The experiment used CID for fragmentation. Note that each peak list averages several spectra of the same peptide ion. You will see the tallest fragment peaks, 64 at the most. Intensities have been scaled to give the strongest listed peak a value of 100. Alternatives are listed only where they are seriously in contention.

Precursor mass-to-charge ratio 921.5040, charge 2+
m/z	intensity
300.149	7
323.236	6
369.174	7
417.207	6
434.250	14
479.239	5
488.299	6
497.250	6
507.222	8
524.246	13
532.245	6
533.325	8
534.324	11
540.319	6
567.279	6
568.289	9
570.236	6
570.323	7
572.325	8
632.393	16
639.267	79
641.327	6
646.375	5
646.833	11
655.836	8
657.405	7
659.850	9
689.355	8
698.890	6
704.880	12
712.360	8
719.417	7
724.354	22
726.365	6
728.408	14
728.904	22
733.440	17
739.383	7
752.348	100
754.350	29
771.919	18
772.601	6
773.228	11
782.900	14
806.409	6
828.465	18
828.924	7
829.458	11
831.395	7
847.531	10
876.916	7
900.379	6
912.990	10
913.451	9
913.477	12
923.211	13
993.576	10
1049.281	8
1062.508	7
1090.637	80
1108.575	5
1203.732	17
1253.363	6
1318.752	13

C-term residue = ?
Lysine (K)

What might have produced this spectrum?
GEISHDIPFLTVVSSLK
Confidence: very high

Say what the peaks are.
300.149	b3
369.174	b4-H2O
434.250	y4
488.299	y9-H2O++
524.246	b5
533.325	y5
632.393	y6
639.267	b6
704.880	b13++
719.417	y13-H2O++
724.354	a7
728.408	y13++
728.904	y13++ iso1
733.440	y7
739.383	b14-H2O++
752.348	b7
771.919	y14++
782.900	b15-H2O++
828.465	y15++
831.395	b8-H2O
912.990	precursor-NH3++
913.477	precursor-NH3++ iso1
993.576	y9
1090.637	y10
1203.732	y11
1318.752	y12

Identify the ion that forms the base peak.
What appears at m/z 752.348 is b7, namely the first 7 residues (GEISHDI), charge 1+.